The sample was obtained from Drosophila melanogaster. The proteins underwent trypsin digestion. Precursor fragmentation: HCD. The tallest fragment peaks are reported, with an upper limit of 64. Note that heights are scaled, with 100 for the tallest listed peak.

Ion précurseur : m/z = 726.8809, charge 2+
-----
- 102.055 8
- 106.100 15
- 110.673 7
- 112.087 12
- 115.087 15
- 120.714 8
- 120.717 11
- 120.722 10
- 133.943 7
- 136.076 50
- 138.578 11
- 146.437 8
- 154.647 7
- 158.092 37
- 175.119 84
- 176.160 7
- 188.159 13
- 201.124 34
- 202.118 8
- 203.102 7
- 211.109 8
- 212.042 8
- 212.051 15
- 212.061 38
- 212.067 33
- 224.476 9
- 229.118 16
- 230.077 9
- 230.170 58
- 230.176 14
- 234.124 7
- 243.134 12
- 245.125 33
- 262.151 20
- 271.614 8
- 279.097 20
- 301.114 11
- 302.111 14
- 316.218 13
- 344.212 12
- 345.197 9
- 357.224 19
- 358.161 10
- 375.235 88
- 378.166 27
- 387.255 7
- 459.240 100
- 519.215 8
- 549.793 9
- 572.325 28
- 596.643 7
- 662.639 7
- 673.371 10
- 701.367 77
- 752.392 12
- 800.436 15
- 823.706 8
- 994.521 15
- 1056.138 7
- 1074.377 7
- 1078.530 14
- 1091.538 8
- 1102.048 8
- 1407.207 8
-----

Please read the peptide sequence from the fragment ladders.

Taking the precursor at m/z 726.8809 with its charge of 2+, we get a neutral mass of 1451.747 Da.

y ions: C-terminus first, starting mass water plus a proton (19.018):
y1 175.119: +156.101 = R
y2 262.151: +87.032 = S
y3 375.235: +113.084 = L/I
y ion 752.392: +377.157 = a gap, not read here
y ion 994.521: +242.129 = perhaps E + L/I (order unknown)
Last y ion to whole peptide (MH+): 458.23 = perhaps D + N, after taking off the terminal +229.16 (order unknown)

b series, N-terminal end first, starting from the mass of a proton (1.007):
b1 344.212: +343.205 = N with the terminal +229.16
b2 459.240: +115.028 = D
b3 572.325: +113.085 = L/I
b4 701.367: +129.042 = E
b5 800.436: +99.069 = V
b7 1078.530: +278.094 = perhaps D + Y, or F + M, or M + M(+15.99) (order unknown)
Going from the last b ion to the whole peptide (MH+ minus water): 356.21 = a gap, not read here

The steps fix [+229.1629]-NDLEV<gap 278.094>LSR, where a mass stands for residues that they leave open. Each L may be isoleucine.

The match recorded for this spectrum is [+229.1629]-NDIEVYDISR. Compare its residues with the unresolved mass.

The gap of 278.094 is YD, calculated 278.090.
Calculated mass 1451.746 Da; observed 1451.747 Da.

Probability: 99%
Matched peaks:
175.119,y1
262.151,y2
375.235,y3
752.392,y6
994.521,y8
344.212,b1
459.240,b2
572.325,b3
701.367,b4
800.436,b5
1078.530,b7
158.092,y1-NH3
245.125,y2-NH3
357.224,y3-H2O
1091.538,y9-H2O
316.218,a1
673.371,a4
201.124,internal IS
229.118,internal DI
243.134,internal IE
279.097,internal YD
358.161,internal DIE
378.166,internal VYD
102.055,immonium E
112.087,immonium R-NH3
136.076,immonium Y
230.170,intact tag